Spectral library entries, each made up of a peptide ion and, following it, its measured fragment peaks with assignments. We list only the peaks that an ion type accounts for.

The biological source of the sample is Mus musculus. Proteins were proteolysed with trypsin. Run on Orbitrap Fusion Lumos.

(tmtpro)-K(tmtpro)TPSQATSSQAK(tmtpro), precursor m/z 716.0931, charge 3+
305.214 56 tag ion
369.260 11 b_1(2+)
419.785 31 b_2(2+)
451.319 100 y_1
511.827 19 b_4(2+)
522.356 88 y_2
575.856 38 b_5(2+)
611.374 30 b_6(2+)
633.389 13 y_3-NH3
650.414 21 y_3
661.899 17 b_7(2+)
696.410 10 b_8-H2O(2+)
705.415 11 b_8(2+)
710.088 10 precursor-H2O(3+)
737.446 34 y_4
737.515 35 b_1
739.924 11 b_9-H2O(2+)
812.959 11 b_10(2+)
824.478 38 y_5
838.562 20 b_2
848.477 12 b_11(2+)
925.526 35 y_6
1150.711 9 b_5
1308.704 45 y_10
1322.782 9 b_7
1409.752 14 y_11
Reliability: 99%